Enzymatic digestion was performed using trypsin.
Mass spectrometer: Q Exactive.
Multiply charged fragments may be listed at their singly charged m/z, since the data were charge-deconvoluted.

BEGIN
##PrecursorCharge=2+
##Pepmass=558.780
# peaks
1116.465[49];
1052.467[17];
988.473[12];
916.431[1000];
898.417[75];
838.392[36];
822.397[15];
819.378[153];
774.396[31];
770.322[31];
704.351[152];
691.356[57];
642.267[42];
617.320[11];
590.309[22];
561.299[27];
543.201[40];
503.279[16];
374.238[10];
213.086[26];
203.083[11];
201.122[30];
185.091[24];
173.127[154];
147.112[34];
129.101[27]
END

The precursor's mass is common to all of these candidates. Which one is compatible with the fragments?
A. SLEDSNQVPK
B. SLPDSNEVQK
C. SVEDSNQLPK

B
Matched b and y ion counts: 3 for A, 8 for B and 1 for C.

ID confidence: confident
Peak labels: 129.101: y1-H2O, 147.112: y1, 173.127: a2, 185.091: int(PD-CO), 201.122: b2, 213.086: int(PD), 374.238: y3, 503.279: y4, 543.201: int(PDSNE), 617.320: y5, 642.267: int(PDSNEV), 704.351: y6, 819.378: y7, 898.417: y8-H2O, 916.431: y8